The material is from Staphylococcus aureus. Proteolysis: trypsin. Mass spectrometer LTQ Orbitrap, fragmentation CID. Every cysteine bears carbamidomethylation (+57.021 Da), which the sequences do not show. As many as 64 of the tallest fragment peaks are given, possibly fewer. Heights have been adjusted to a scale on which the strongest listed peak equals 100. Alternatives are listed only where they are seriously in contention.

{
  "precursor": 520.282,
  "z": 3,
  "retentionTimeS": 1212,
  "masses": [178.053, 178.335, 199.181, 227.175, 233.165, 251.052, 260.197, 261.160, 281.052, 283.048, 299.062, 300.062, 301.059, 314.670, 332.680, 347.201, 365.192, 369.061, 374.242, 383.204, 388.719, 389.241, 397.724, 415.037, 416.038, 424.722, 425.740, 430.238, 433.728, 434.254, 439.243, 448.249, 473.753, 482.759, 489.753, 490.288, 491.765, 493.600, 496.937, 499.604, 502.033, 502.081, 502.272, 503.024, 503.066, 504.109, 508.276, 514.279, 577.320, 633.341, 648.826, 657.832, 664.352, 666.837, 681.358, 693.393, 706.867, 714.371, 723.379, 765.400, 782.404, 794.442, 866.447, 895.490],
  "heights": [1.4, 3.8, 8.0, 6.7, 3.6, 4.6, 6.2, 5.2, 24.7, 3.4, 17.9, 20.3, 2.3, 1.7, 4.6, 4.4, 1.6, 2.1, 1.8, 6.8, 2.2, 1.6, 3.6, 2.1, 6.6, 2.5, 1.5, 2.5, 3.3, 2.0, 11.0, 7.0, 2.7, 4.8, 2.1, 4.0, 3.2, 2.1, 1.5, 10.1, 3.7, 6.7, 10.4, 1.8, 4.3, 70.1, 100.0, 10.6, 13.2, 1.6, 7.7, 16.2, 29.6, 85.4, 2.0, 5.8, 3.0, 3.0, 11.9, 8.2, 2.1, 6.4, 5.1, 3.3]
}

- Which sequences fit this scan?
  1) LLSHIETTSSTLEK - firm

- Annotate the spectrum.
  {"199.181": "a2", "227.175": "b2", "332.680": "y6++", "347.201": "b6++", "383.204": "y7++", "388.719": "b7-H2O++", "389.241": "y3", "397.724": "b7++", "424.722": "y8-H2O++", "433.728": "y8++", "439.243": "b8-H2O++", "448.249": "b8++", "482.759": "b9-H2O++", "490.288": "y4", "491.765": "b9++", "514.279": "p-H2O+++", "577.320": "y5", "633.341": "b12-H2O++", "657.832": "y12-H2O++", "664.352": "y6", "666.837": "y12++", "693.393": "b6", "706.867": "b13++", "714.371": "y13-H2O++", "723.379": "y13++", "765.400": "y7", "794.442": "b7", "866.447": "y8", "895.490": "b8"}

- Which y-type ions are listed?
  y3, y4, y5, y6, y7, y8, y12 and y13.

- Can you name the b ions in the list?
  b2, b6, b7, b8, b9 and b13.